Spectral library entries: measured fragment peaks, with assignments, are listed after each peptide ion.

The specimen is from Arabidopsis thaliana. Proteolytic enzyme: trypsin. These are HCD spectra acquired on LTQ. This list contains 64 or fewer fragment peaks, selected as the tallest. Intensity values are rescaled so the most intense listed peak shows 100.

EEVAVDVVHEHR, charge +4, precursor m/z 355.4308
(285.009, 100)
(120.081, 96)
(129.102, 60)
(100.112, 60)
(136.075, 57)
(110.071, 56) = imm(H)
(199.180, 49)
(175.118, 47) = y1
(358.208, 43)
(147.112, 42)
(288.202, 34)
(101.071, 33)
(289.643, 32) = y4++
(103.039, 29)
(227.175, 28)
(187.107, 26)
(578.278, 25) = y4
(143.118, 25)
(340.149, 24) = b3-H2O
(299.158, 24)
(130.086, 24)
(341.218, 24)
(339.176, 22) = y5++
(358.155, 22)
(457.277, 21)
(287.128, 21)
(234.168, 19)
(262.139, 19)
(173.128, 18)
(244.165, 18)
(375.229, 18)
(446.217, 18)
(310.807, 18)
(171.112, 17)
(201.123, 17)
(233.164, 16)
(441.220, 16) = y3
(447.265, 16)
(259.092, 16) = b2
(102.055, 15) = a1
(156.076, 15)
(215.102, 15)
(474.267, 14)
(346.698, 14)
(337.259, 14)
(312.176, 14) = y2
(242.149, 13)
(197.164, 13)
(256.650, 13)
(495.327, 13)
(213.070, 12)
(301.129, 12)
(185.164, 12)
(338.182, 11)
(251.149, 11)
(460.251, 11)
(467.222, 11)
(280.470, 11)
(214.070, 11)
(608.414, 11)
(363.162, 11)
(107.049, 10)
(373.080, 10)
(349.164, 10)
How sure: 99%

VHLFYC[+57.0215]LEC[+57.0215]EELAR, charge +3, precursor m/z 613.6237
(199.180, 100)
(120.081, 88) = imm(F)
(227.175, 88)
(385.255, 82)
(999.565, 73)
(605.836, 53)
(136.076, 50) = imm(Y)
(105.066, 46)
(159.090, 42)
(248.069, 41)
(200.139, 39)
(175.119, 39) = y1
(777.354, 39) = y6
(928.531, 37)
(133.043, 36) = imm(C(cam))
(129.102, 35)
(272.172, 30)
(147.113, 30)
(674.374, 30)
(1001.557, 29)
(110.071, 28) = imm(H)
(102.055, 28) = imm(E)
(713.440, 27)
(130.064, 27)
(237.122, 26)
(978.567, 25)
(865.487, 25)
(998.560, 24)
(500.286, 23)
(228.134, 23)
(773.441, 22)
(258.156, 22)
(101.071, 21)
(270.146, 21)
(183.112, 19)
(216.097, 19)
(603.336, 18)
(820.380, 18) = b6
(201.123, 18)
(906.397, 18) = y7
(361.154, 18)
(752.405, 17)
(712.436, 17)
(231.113, 17)
(171.112, 17)
(173.128, 16)
(319.182, 16)
(143.118, 16)
(488.286, 16) = y4
(131.081, 15)
(249.120, 15)
(170.060, 15)
(499.296, 14)
(185.164, 14)
(617.316, 14)
(350.220, 14) = b3
(952.459, 14)
(286.153, 14)
(841.502, 14)
(187.144, 14)
(159.075, 14)
(318.181, 14)
(751.395, 13)
(215.137, 13)
How sure: 99%

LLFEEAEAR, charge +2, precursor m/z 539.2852
(221.128, 100)
(830.471, 73)
(769.444, 72)
(385.226, 61)
(211.144, 50)
(120.081, 48) = imm(F)
(199.180, 45) = a2
(851.388, 38) = y7
(605.291, 32)
(249.123, 32)
(573.334, 31)
(169.133, 30)
(185.165, 30)
(227.175, 29) = b2
(197.128, 24)
(129.102, 23)
(183.149, 22)
(157.133, 21)
(136.075, 21)
(510.292, 21)
(460.252, 19)
(575.276, 18) = y5
(185.128, 17)
(260.160, 16)
(173.129, 14)
(377.228, 14)
(704.318, 13) = y6
(147.112, 13)
(175.119, 13) = y1
(313.122, 12)
(233.165, 11)
(686.422, 11)
(865.474, 11)
(773.450, 11)
(213.160, 10)
(753.450, 10)
(310.211, 9)
(751.438, 9)
(306.145, 9)
(246.155, 8) = y2
(375.164, 8)
(868.514, 8)
(177.086, 8)
(130.086, 8)
(110.071, 8)
(672.391, 8)
(101.071, 7)
(207.112, 7)
(261.160, 7)
(104.053, 7)
(816.425, 7)
(159.091, 7)
(588.384, 7)
(896.447, 7)
(130.065, 7)
(201.122, 7)
(227.138, 6)
(255.143, 6)
(492.284, 6)
(310.174, 6)
(446.234, 6) = y4
(359.204, 6)
(143.117, 6)
(200.138, 5)
How sure: 99%

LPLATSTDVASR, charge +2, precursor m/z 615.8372
(136.075, 100)
(211.144, 92) = b2
(171.149, 89)
(918.469, 86)
(183.149, 81) = a2
(249.159, 80)
(173.128, 73)
(199.144, 73)
(242.149, 72)
(907.446, 71) = y9
(147.112, 70)
(129.102, 69)
(201.123, 64)
(989.477, 60)
(131.117, 56)
(215.139, 53)
(175.119, 52) = y1
(836.409, 49) = y8
(1031.559, 44)
(104.053, 43)
(1020.528, 40) = y10
(387.260, 39)
(559.297, 37) = y11++
(810.371, 35)
(386.258, 34)
(282.180, 34) = internal-PLA
(954.538, 33)
(225.122, 32)
(120.081, 32)
(277.153, 32)
(357.250, 31)
(130.086, 28)
(243.135, 27)
(735.357, 25) = y7
(371.187, 25)
(817.438, 25)
(230.113, 25)
(860.436, 24)
(550.276, 24)
(202.082, 21)
(747.344, 20)
(197.128, 20)
(288.100, 20)
(169.133, 20)
(675.356, 20)
(246.181, 19)
(110.071, 19)
(385.256, 18)
(302.149, 18)
(732.399, 18)
(101.071, 17)
(428.286, 17)
(432.257, 17) = y4
(604.343, 16)
(102.055, 16)
(389.243, 16)
(883.497, 15)
(157.133, 15)
(199.178, 15)
(1117.570, 15) = y11
(971.465, 15)
(774.426, 15)
(171.113, 15)
(187.144, 14)
How sure: 99%